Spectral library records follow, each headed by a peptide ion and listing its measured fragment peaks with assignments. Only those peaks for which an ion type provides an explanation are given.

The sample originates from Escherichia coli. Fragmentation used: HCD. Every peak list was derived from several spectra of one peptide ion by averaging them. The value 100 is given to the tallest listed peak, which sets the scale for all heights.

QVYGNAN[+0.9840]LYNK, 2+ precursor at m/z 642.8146
* 101.0712 -> 13 a_1
* 129.1023 -> 39 y_1-H2O
* 130.0864 -> 11 y_1-NH3
* 136.0756 -> 100 Imm-Y
* 147.1127 -> 22 y_1
* 158.0919 -> 3 int(NA-CO)
* 159.0763 -> 4 int(AN[+0.9840]-CO)
* 186.0877 -> 3 int(NA)
* 187.0711 -> 4 int(AN[+0.9840])
* 200.1392 -> 66 a_2
* 210.1237 -> 18 b_2-H2O
* 211.1071 -> 6 b_2-NH3
* 221.0914 -> 5 int(YG)
* 228.1341 -> 21 b_2
* 243.1087 -> 3 int(GNA)
* 243.1450 -> 3 y_2-H2O
* 244.1293 -> 8 y_2-NH3
* 261.1559 -> 31 y_2
* 278.1143 -> 4 int(YN)
* 335.1341 -> 11 int(YGN)
* 373.1868 -> 5 b_3-H2O
* 374.1698 -> 7 b_3-NH3
* 391.1976 -> 4 b_3
* 406.1709 -> 3 int(YGNA)
* 407.1920 -> 4 y_3-NH3
* 424.2184 -> 25 y_3
* 537.3033 -> 22 y_4
* 615.2848 -> 5 b_6-H2O
* 616.2741 -> 10 b_6-NH3
* 633.8100 -> 18 parent-H2O²⁺
* 635.3019 -> 3 y_5-NH3
* 652.3300 -> 18 y_5
* 723.3680 -> 12 y_6
* 730.3101 -> 12 b_7-H2O
* 837.4118 -> 9 y_7
* 843.4003 -> 9 b_8-H2O
* 877.4064 -> 7 y_8-NH3
* 894.4339 -> 26 y_8
* 1006.4648 -> 6 b_9-H2O
* 1040.4750 -> 4 y_9-NH3
* 1057.4949 -> 31 y_9
Match confidence: near certain

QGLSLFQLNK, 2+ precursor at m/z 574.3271
* 120.0811 -> 100 Imm-F
* 129.1025 -> 58 y_1-H2O
* 130.0867 -> 21 y_1-NH3
* 147.1126 -> 38 y_1
* 158.0924 -> 15 a_2
* 168.0774 -> 15 b_2-H2O
* 186.0880 -> 26 b_2
* 261.1554 -> 27 y_2
* 281.1612 -> 7 b_3-H2O
* 282.1452 -> 16 b_3-NH3
* 299.1719 -> 14 b_3
* 374.2417 -> 11 y_3
* 565.3259 -> 16 parent-H2O²⁺
* 649.3651 -> 19 y_5
* 756.3997 -> 8 b_7-H2O
* 849.4751 -> 14 y_7
Match confidence: near certain

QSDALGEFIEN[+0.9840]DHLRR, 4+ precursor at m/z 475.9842
* 175.1187 -> 46 y_1
* 216.0977 -> 7 b_2
* 274.1023 -> 14 int(SDA)
* 291.1847 -> 86 y_4²⁺
* 313.1126 -> 10 b_3-H2O
* 314.0978 -> 10 b_3-NH3
* 331.1253 -> 9 b_3
* 340.1873 -> 7 y_5-NH3²⁺
* 348.6979 -> 80 y_5²⁺
* 384.1493 -> 19 b_4-H2O
* 385.1339 -> 17 b_4-NH3
* 387.1888 -> 8 int(SDAL)
* 397.2054 -> 9 y_6-H2O²⁺
* 397.6984 -> 12 y_6-NH3²⁺
* 402.1613 -> 26 b_4
* 406.2114 -> 61 y_6²⁺
* 461.7275 -> 30 y_7-H2O²⁺
* 470.7328 -> 100 y_7²⁺
* 515.2467 -> 9 b_5
* 518.2674 -> 7 y_8-H2O²⁺
* 527.2752 -> 62 y_8²⁺
* 554.2586 -> 9 b_6-H2O
* 572.2680 -> 9 b_6
* 581.3630 -> 10 y_4
* 591.7994 -> 6 y_9-H2O²⁺
* 592.2996 -> 7 y_9-NH3²⁺
* 600.8082 -> 56 y_9²⁺
* 656.3246 -> 8 y_10-H2O²⁺
* 693.8416 -> 12 y_11²⁺
* 701.3059 -> 11 b_7
Match confidence: near certain

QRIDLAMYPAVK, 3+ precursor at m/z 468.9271
* 104.0531 -> 23 Imm-M
* 129.1022 -> 31 y_1-H2O
* 130.0862 -> 13 y_1-NH3
* 136.0756 -> 100 Imm-Y
* 141.1020 -> 9 int(PA-CO)
* 143.1177 -> 13 int(AV-CO)
* 147.1127 -> 22 y_1
* 157.1333 -> 14 int(LA-CO)
* 169.0970 -> 32 int(PA)
* 171.1127 -> 7 int(AV)
* 185.1282 -> 9 int(LA)
* 207.6387 -> 4 y_4²⁺
* 246.1810 -> 21 y_2
* 248.1365 -> 5 b_4-H2O²⁺
* 257.1419 -> 5 b_4²⁺
* 268.1400 -> 5 b_2-NH3
* 268.1650 -> 20 int(PAV)
* 285.1665 -> 3 b_2
* 317.2179 -> 8 y_3
* 332.1599 -> 7 int(YPA)
* 414.2709 -> 68 y_4
* 431.2290 -> 5 int(YPAV)
* 496.2514 -> 10 b_8²⁺
* 513.2777 -> 64 b_4
* 577.3341 -> 23 y_5
* 609.3333 -> 5 b_5-NH3
* 626.3612 -> 39 b_5
* 680.3730 -> 4 b_6-NH3
* 697.3979 -> 32 b_6
* 708.3742 -> 20 y_6
* 779.4094 -> 6 y_7
* 800.4401 -> 4 a_7
* 828.4363 -> 12 b_7
Match confidence: near certain